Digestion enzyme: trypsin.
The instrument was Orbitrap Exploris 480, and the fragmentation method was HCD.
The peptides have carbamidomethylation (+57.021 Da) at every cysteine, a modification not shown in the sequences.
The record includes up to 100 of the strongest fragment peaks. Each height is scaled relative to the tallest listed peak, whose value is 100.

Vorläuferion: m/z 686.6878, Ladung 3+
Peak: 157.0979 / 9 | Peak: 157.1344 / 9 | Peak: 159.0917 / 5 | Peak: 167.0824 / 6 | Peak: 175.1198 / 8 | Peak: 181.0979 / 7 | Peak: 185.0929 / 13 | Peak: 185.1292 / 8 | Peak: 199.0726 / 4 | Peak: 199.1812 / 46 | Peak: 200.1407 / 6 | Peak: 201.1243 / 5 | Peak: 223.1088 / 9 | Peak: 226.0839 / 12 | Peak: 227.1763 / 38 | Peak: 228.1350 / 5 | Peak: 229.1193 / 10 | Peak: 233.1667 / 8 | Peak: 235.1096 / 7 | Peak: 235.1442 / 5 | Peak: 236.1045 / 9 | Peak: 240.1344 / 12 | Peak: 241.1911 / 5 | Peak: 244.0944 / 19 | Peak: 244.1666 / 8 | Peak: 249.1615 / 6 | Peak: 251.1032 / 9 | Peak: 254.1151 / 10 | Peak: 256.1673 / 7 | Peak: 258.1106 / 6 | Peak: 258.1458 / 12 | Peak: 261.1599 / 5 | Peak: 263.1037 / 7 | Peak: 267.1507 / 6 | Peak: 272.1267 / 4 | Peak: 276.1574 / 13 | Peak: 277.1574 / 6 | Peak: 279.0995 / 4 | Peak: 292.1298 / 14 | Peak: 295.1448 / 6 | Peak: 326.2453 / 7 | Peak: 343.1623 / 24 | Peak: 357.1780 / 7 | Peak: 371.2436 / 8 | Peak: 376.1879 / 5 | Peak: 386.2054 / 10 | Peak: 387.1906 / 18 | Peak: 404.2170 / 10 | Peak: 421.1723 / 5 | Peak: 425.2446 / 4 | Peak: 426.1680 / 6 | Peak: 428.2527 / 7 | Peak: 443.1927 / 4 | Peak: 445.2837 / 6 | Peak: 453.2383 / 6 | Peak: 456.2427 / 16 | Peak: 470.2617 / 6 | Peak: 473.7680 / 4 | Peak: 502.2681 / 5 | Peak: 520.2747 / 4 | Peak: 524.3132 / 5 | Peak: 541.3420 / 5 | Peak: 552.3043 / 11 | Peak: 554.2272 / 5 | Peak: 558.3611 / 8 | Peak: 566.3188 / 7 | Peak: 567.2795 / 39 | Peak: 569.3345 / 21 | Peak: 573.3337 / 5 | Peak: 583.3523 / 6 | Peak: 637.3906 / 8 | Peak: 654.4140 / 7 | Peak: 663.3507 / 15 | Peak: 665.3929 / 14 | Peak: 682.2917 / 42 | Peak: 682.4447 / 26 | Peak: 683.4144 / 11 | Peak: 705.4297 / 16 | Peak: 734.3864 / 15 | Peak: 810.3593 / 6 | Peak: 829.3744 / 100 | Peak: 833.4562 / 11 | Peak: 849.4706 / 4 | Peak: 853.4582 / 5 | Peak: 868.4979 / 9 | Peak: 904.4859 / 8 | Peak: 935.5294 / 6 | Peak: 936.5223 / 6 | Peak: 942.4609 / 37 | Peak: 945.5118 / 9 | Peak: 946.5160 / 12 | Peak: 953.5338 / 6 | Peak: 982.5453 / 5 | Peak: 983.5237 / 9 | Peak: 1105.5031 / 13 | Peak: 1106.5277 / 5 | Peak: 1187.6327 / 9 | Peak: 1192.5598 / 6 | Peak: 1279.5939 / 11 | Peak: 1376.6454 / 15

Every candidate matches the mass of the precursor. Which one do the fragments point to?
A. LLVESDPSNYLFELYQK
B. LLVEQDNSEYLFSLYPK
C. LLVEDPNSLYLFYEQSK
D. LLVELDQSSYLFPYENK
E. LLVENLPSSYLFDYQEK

Result: E, LLVENLPSSYLFDYQEK.

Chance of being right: 0.99
Peaks accounted for:
ion	m/z
int. PS-CO	157.0979
int. PS-H2O	167.0824
int. PS	185.0929
a2	199.1812
int. NL-CO	200.1407
int. VE-CO	201.1243
int. SY-CO	223.1088
int. EN-H2O	226.0839
b2	227.1763
int. NL	228.1350
int. VE	229.1193
int. LF-CO	233.1667
int. FD-CO	235.1096
int. EN	244.0944
int. YL-CO	249.1615
int. SY	251.1032
int. PSS-H2O	254.1151
int. QE	258.1106
y2-H2O	258.1458
int. LF	261.1599
int. FD	263.1037
int. PSS	272.1267
y2	276.1574
int. YL	277.1574
int. DY	279.0995
int. YQ	292.1298
b3	326.2453
int. VEN	343.1623
int. ENL	357.1780
int. LFD	376.1879
y3-H2O	386.2054
y3-NH3	387.1906
y3	404.2170
int. YQE	421.1723
int. FDY	426.1680
b5-NH3	552.3043
int. FDYQ	554.2272
y4	567.2795
b5	569.3345
b6-NH3	665.3929
y6	829.3744
b8-NH3	849.4706
b9-H2O	935.5294
y7	942.4609
b9	953.5338
y9	1192.5598
y10	1279.5939
y11	1376.6454
Probable second peptide in the scan: AIALSGSALSPWAVAYEPVR, 3+, precursor 686.71. Ions: y1 175.1198, b2 185.1292, b3 256.1673, y3 371.2436, y5 663.3507, y6 734.3864, y7 833.4562, y10 1187.6327